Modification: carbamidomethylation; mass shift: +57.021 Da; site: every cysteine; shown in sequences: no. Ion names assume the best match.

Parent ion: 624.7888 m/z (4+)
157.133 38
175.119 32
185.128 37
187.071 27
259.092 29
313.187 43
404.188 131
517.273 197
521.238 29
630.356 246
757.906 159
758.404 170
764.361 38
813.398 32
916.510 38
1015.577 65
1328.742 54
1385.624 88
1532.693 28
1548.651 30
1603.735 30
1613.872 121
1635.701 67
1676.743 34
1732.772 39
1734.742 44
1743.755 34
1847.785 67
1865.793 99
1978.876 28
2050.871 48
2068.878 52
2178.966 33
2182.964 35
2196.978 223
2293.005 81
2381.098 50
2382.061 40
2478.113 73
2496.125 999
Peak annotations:
- y4, 521.238
- y6, 764.361
- y19, 2196.978
- y21, 2381.098
- b2, 187.071
- b13, 1385.624
- b14, 1532.693
- b15, 1603.735
- b16, 1732.772
- b17, 1847.785
- y19-H2O, 2178.966
- y20-NH3, 2293.005
- p, 2496.125
Suggested sequence: DAIPENLPPLTADFAEDKDVCK with a potassium ion in place of a proton (+37.956 Da) (unlocalised) [35%]; anything else [65%]
Observed mass: 2495.126 Da

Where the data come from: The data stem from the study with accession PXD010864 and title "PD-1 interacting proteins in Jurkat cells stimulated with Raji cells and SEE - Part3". The sample under study is from Homo sapiens. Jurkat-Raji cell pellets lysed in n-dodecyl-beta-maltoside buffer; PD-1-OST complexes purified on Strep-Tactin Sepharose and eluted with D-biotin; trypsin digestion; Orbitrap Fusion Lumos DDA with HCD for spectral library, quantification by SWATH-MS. The sample: strain: Jurkat T cells with Raji B cells; material: cell lysate; extract: Strep-Tactin affinity purification of PD-1 complexes. The digesting enzyme was trypsin. Acquired on Orbitrap Fusion Lumos. Where isotope peaks gave a fragment's charge, it was converted to its singly charged m/z.